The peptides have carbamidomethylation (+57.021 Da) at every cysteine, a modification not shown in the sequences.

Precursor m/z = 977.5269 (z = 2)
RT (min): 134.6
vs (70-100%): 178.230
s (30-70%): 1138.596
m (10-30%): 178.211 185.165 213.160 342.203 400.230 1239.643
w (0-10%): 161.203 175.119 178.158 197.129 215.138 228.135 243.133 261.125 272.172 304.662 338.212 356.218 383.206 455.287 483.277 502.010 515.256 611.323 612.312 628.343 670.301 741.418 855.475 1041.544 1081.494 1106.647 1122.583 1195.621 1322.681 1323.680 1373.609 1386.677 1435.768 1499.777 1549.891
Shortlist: {"VIEILM[Oxidation]TPWNIIDQPR": "confident, 99%"}
Chemical formula: C89H144N22O25S; Mass error: -0.1 ppm; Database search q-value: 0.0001; Observed mass: 1953.039 Da; Residues the ladder does not order: V1-I2
Peak assignments:
  175.119 y1
  272.172 y2
  400.230 y3
  515.256 y4
  628.343 y5
  741.418 y6
  855.475 y7
  1041.544 y8
  1138.596 y9
  1239.643 y10
  1386.677 y11
  1499.777 y12
  213.160 b2
  342.203 b3
  455.287 b4
  383.206 y3-NH3
  611.323 y5-NH3
  1322.681 y11-CH4SO
  1435.768 y12-CH4SO
  1195.621 b10-H2O
  185.165 a2
  215.138 internal-IE-CO
  228.135 internal-NI
  243.133 internal-IE
  261.125 internal-LM[Oxidation]
  356.218 internal-IEI
  1323.680 y11-CH4SO M+1

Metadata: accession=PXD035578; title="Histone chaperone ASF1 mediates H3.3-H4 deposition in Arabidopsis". Sample from Arabidopsis thaliana. Conditions of this sample: strain: Col-0; method: IP-MS, 140 min gradient, Orbitrap. Enzyme used for proteolysis: trypsin. Acquired with HCD fragmentation.